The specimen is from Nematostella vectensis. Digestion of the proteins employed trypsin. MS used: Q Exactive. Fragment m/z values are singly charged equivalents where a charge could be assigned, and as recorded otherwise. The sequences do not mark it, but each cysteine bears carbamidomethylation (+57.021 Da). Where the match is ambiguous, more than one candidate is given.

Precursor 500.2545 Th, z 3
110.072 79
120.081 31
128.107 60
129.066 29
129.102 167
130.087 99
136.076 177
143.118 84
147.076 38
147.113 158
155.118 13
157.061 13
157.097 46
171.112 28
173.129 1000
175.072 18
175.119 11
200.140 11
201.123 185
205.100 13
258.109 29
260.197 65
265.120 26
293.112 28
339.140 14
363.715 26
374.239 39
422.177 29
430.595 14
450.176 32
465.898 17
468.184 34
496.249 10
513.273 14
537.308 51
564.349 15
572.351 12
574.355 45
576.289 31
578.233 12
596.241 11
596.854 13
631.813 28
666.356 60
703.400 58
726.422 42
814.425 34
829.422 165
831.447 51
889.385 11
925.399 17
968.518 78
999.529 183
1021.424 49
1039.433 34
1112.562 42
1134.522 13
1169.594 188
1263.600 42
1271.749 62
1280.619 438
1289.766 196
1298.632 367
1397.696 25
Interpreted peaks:
110.072	imm H
129.102	y1-H2O+
130.087	y1-NH3+
147.113	y1+
173.129	a2+
201.123	b2+
258.109	internal-QE
260.197	y2+
339.140	internal-GSGH
374.239	y3+
513.273	y9++
574.355	y5+
576.289	y11-H2O++
703.400	y6+
814.425	y7-NH3+
831.447	y7+
925.399	b9+
968.518	y8+
1112.562	y10+
1169.594	y11+
1280.619	y12-H2O+
1298.632	y12+
1397.696	y13+
Interpretation: TVEGSGHQESLNIK (confidence 99%)
Modified residues: none | Theoretical neutral mass: 1497.7423 Da | Precursor mass error: -0.4 ppm | Cleavages seen: 12 of 13 | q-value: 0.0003 | Protein's organism: Nematostella vectensis | Order not fixed by the main ion series: S10-L11